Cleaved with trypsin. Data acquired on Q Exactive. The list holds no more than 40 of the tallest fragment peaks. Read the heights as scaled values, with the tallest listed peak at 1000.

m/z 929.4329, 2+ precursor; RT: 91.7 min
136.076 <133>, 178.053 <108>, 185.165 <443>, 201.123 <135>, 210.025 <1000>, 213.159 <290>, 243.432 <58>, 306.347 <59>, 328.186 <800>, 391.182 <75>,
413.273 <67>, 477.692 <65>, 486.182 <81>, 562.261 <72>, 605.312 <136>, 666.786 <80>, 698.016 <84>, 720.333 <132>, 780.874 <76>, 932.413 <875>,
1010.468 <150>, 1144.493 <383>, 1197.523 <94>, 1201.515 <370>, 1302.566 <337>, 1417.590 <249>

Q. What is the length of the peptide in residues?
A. It has 17 residues.

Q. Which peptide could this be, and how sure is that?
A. IVDIDTGPDPDDTLDEK, 0.99

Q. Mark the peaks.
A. 185.165 is a2; 213.159 is b2; 328.186 is b3; 391.182 is y3; 605.312 is y5; 720.333 is y6; 932.413 is y8; 1144.493 is y10; 1201.515 is y11; 1302.566 is y12; 1417.590 is y13